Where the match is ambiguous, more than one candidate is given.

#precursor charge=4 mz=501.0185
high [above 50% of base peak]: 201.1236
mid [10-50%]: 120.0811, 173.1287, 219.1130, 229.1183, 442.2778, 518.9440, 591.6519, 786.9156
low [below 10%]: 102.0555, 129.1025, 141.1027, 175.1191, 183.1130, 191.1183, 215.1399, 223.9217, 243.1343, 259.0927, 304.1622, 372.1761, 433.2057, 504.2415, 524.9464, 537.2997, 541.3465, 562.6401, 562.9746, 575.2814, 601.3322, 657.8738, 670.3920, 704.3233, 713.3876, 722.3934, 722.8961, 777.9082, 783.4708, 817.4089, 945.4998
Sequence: DLSLEEIQKKLEAAEER
Estimated confidence: 99%
Mods: none | Share of listed intensity explained: 66% | Bond coverage: 15 of 16 | Neutral mass: 2000.045 Da | Residues whose order the peaks leave open: D1-L2
Annotation:
| m/z | ion |
|---|---|
| 175.1191 | y1 |
| 304.1622 | y2 |
| 433.2057 | y3 |
| 504.2415 | y4 |
| 575.2814 | y5 |
| 704.3233 | y6 |
| 817.4089 | y7 |
| 945.4998 | y8 |
| 537.2997 | y9 2+ |
| 601.3322 | y10 2+ |
| 657.8738 | y11 2+ |
| 722.3934 | y12 2+ |
| 786.9156 | y13 2+ |
| 524.9464 | y13 3+ |
| 562.6401 | y14 3+ |
| 591.6519 | y15 3+ |
| 229.1183 | b2 |
| 713.3876 | y12-H2O 2+ |
| 777.9082 | y13-H2O 2+ |
| 201.1236 | a2 |
| 215.1399 | internal LE-CO |
| 243.1343 | internal LE |
| 259.0927 | internal EE |
| 372.1761 | internal LEE |
| 102.0555 | imm E |
| 562.9746 | y14 3+ 13C |
| 722.8961 | y12 2+ 13C |

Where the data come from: The sample was taken from Homo sapiens. Proteolysis was carried out with trypsin. Fragmentation method: HCD.